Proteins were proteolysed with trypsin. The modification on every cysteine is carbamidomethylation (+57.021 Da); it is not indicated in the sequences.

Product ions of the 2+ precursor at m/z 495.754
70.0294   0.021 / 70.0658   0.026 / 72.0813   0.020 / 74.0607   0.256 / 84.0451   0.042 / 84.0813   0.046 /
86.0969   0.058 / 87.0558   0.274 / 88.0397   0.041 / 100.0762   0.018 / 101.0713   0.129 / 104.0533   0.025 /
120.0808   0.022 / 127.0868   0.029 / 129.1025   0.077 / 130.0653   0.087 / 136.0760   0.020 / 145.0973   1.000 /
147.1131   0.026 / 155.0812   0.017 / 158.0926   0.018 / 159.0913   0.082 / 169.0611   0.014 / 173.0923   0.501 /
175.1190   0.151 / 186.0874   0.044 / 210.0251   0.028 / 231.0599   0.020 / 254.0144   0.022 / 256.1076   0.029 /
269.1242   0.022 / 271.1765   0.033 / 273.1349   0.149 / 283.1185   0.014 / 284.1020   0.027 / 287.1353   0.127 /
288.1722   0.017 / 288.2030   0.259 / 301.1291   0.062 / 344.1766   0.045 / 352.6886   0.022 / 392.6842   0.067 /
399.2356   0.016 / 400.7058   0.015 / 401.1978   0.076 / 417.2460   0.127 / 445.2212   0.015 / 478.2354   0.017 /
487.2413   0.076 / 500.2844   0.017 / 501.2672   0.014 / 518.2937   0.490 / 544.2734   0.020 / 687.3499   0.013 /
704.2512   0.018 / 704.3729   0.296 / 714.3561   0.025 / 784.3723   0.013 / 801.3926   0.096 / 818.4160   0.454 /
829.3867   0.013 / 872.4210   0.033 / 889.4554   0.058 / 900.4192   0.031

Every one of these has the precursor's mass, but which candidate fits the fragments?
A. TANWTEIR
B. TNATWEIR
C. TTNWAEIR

A

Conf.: 99%
Annotation: 175.1190 y1 | 288.2030 y2 | 417.2460 y3 | 518.2937 y4 | 704.3729 y5 | 352.6886 y5^2 | 818.4160 y6 | 889.4554 y7 | 173.0923 b2 | 287.1353 b3 | 158.0926 y1-NH3 | 271.1765 y2-NH3 | 399.2356 y3-H2O | 500.2844 y4-H2O | 501.2672 y4-NH3 | 687.3499 y5-NH3 | 344.1766 y5-NH3^2 | 801.3926 y6-NH3 | 400.7058 y6-H2O^2 | 401.1978 y6-NH3^2 | 872.4210 y7-NH3 | 155.0812 b2-H2O | 269.1242 b3-H2O | 74.0607 a1 | 145.0973 a2 | 487.2413 precursor-NH3^2 | 186.0874 internal-AN | 273.1349 internal-NW-CO | 301.1291 internal-NW | 84.0451 Imm-E-H2O | 86.0969 Imm-L/I | 87.0558 Imm-N | 159.0913 Imm-W